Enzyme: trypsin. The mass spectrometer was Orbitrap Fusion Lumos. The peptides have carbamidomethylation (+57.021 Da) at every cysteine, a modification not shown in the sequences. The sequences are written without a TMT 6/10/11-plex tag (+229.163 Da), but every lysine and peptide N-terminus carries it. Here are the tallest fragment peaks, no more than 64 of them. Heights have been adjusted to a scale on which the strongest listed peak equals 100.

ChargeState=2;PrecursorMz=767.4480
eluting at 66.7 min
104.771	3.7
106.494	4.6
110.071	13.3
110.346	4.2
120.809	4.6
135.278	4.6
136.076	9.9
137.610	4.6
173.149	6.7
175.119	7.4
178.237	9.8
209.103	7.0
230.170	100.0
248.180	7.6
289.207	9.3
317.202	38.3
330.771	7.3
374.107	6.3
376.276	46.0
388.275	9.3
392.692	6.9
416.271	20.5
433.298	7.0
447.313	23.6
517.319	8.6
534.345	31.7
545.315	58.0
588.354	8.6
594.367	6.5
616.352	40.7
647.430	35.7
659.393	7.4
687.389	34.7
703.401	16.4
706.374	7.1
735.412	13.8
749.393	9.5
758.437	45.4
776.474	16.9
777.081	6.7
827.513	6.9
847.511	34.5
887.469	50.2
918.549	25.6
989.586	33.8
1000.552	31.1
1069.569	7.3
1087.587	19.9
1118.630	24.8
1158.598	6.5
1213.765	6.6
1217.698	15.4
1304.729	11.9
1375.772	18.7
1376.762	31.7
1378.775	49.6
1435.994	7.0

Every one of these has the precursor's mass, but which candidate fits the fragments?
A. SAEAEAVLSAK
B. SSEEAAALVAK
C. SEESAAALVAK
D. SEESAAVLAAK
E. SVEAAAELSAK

E, which is SVEAAAELSAK. Compare the matched b and y ions: 10 for A, 6 for B, 6 for C, 6 for D and 18 for E.

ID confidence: 0.99
Labelled peaks:
intact tag: 230.17
a1+: 289.21
b1+: 317.20
y1+: 376.28
a2+: 388.28
b2+: 416.27
y2+: 447.31
a3+: 517.32
y3+: 534.35
b3+: 545.32
a4+: 588.35
b4+: 616.35
y4+: 647.43
a5+: 659.39
b5+: 687.39
y5+: 776.47
y6+: 847.51
b7+: 887.47
y7+: 918.55
y8+: 989.59
b8+: 1000.55
b9-H2O+: 1069.57
b9+: 1087.59
y9+: 1118.63
y10+: 1217.70